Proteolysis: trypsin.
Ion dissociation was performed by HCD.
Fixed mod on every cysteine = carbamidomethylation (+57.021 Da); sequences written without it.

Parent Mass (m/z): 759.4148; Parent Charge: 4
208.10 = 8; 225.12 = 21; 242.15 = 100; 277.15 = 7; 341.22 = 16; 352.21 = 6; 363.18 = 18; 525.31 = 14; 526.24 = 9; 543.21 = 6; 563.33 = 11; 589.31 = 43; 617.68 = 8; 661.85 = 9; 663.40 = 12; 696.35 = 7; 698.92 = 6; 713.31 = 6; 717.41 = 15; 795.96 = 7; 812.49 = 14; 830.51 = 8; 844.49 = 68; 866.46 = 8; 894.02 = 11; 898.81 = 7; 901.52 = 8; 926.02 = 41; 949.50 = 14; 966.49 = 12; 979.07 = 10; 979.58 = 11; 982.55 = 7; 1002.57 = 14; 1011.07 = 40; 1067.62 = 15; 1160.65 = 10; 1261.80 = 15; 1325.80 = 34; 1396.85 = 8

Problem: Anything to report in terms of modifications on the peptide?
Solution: Yes, it bears oxidation on M27.

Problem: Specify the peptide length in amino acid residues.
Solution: 29 residues long.

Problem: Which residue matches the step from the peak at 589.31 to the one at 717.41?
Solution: The residue matching the gap of 128.10 is lysine (K), residue mass 128.09.

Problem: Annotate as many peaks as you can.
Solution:
m/z 589.31: y(5)
m/z 717.41: y(6)
m/z 901.52: y(8)
m/z 1002.57: y(9)
m/z 1325.80: y(12)
m/z 663.40: y(12)(2+)
m/z 1396.85: y(13)
m/z 698.92: y(13)(2+)
m/z 795.96: y(15)(2+)
m/z 844.49: y(16)(2+)
m/z 563.33: y(16)(3+)
m/z 926.02: y(17)(2+)
m/z 617.68: y(17)(3+)
m/z 982.55: y(18)(2+)
m/z 1011.07: y(19)(2+)
m/z 1067.62: y(20)(2+)
m/z 1160.65: y(22)(2+)
m/z 898.81: y(26)(3+)
m/z 242.15: b(2)
m/z 341.22: b(3)
m/z 525.31: y(5)-64
m/z 1261.80: y(12)-64
m/z 812.49: y(16)-64(2+)
m/z 894.02: y(17)-64(2+)
m/z 979.07: y(19)-64(2+)
m/z 225.12: b(2)-17
m/z 277.15: int. IY
m/z 363.18: int. PGHA

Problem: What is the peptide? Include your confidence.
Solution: IQVTGSEGELGIYPGHAPLLTAIKPGM(ox)IR (very high)

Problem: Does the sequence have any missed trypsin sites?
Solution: Missed sites: 0.